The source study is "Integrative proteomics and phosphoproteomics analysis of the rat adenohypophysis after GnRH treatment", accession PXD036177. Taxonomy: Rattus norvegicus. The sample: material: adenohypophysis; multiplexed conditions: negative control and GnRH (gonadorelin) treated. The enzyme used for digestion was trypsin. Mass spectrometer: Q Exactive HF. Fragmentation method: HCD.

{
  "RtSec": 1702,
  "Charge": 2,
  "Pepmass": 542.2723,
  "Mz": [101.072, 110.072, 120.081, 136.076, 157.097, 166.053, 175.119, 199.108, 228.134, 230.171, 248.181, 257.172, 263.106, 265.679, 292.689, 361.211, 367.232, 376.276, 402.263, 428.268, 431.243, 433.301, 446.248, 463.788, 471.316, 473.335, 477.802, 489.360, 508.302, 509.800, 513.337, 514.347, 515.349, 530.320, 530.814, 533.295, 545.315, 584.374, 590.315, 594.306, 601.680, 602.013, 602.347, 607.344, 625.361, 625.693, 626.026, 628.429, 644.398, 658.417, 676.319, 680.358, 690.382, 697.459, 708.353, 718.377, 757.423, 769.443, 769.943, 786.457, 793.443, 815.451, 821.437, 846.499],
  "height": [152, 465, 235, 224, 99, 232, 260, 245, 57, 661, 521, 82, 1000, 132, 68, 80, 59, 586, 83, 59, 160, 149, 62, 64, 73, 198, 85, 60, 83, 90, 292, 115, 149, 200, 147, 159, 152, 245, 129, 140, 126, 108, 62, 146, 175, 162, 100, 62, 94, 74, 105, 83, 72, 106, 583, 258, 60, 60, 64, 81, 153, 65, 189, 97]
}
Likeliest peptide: (tmt)-SNYNLPM(ox), 98%
Elemental formula: C44[13C]4H75N10[15N]O15S
Calculated mass: 1082.5269 Da
Matched intensity: 33%
Backbone bonds with an ion: 5 of 6
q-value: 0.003
Observed mass: 1082.530 Da
Peak identities:
136.076: imm(Y)
166.053: y1
199.108: y2-CH4SO
230.171: cleaved tag
263.106: y2
431.243: b2
594.306: b3
680.358: a4
708.353: b4
793.443: a5
821.437: b5